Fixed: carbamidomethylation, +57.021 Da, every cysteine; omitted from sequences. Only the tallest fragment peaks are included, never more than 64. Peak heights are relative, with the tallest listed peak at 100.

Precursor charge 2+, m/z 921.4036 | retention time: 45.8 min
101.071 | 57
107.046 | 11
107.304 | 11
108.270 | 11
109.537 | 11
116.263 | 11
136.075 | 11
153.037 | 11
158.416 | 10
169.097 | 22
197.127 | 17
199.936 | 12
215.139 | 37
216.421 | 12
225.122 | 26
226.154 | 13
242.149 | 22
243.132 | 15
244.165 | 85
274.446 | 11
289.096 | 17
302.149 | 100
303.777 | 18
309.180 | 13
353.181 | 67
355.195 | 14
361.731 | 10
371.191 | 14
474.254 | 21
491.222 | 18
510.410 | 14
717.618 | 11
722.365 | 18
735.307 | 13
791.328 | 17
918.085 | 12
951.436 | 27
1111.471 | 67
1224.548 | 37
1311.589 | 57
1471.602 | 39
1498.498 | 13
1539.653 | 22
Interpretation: ELQCSLCNDTFTEPK (prob. 99%)
Elemental formula: C76H120N20O29S2
Calculated monoisotopic mass: 1840.7972 Da
Matched intensity: 62%
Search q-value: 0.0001
Precursor neutral mass: 1840.793 Da
Stretches of unproven order: E1-L2, N8-D9, T10-F11, T12-E13, P14-K15
Explained peaks:
y2 244.165
b3-H2O 353.181
y9 1111.471
immonium Q 101.071
y11 1311.589
y12 1471.602
a2 215.139
y10 1224.548
y8 951.436
b2-H2O 225.122
int(LQ) 242.149
y4 474.254
y6 722.365
int(QC) 289.096
y13-H2O++ 791.328
b2 243.132
y3-H2O 355.195
b3 371.191
y2-H2O 226.154

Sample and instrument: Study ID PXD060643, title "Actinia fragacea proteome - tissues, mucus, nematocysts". The sample under study is from Actinia fragacea. Conditions of this sample: material: nematocysts; extract: SDT buffer protein extract, trypsin digest. The proteins underwent trypsin digestion. Run on Q Exactive HF.